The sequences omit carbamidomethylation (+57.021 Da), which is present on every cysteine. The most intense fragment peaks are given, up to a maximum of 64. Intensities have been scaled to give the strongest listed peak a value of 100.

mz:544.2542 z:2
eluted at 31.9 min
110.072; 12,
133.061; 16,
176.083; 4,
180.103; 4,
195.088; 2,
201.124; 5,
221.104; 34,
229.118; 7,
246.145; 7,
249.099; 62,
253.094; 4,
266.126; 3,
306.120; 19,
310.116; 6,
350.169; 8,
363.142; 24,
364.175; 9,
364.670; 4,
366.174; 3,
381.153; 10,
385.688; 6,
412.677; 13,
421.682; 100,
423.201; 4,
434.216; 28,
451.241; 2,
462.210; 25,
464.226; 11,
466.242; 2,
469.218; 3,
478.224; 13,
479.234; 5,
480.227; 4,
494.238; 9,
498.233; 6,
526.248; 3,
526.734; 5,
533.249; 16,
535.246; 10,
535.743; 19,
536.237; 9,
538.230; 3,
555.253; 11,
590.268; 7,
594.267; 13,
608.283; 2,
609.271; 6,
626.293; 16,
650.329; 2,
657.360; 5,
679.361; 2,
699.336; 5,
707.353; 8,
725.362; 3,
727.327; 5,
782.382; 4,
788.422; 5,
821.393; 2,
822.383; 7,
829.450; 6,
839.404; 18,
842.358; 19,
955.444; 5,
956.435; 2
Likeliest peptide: [Gln->pyro-Glu]-QHGGVAGHDLN
Certainty: 0.99
Modifications: cyclisation to pyroglutamate on the N-terminus | Monoisotopic mass: 1086.4843 Da | Share of listed intensity explained: 82% | Bond coverage: 9 of 10 | Protein match: Protein FAM200C (FAM200C, Q8IZ13) | Measured neutral mass: 1086.494 Da
Assignments: {"b9++": 421.682, "b2": 249.099, "a2": 221.104, "a5": 434.216, "b5": 462.210, "b4": 363.142, "b3": 306.120, "precursor-NH3++": 535.743, "b9": 842.358, "y9": 839.404, "y6": 626.293, "y1": 133.061, "b6": 533.249, "b10++": 478.224, "b9-H2O++": 412.677, "immonium H": 110.072, "y5": 555.253, "int AGHD": 381.153, "precursor-H2O++": 535.246, "y7-H2O": 707.353, "b7": 590.268, "y9-NH3": 822.383, "y2-NH3": 229.118, "y2": 246.145, "int GHD": 310.116, "y6-NH3": 609.271, "y4": 498.233, "b8": 727.327, "b10": 955.444, "a8": 699.336, "int HD": 253.094, "int GHDL": 423.201, "y8": 782.382, "b10-H2O++": 469.218, "int AGH": 266.126, "y5-NH3": 538.230, "y7": 725.362, "y9-H2O": 821.393, "int HG": 195.088, "y6-H2O": 608.283}

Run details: organism=Homo sapiens. Fragmentation used: HCD.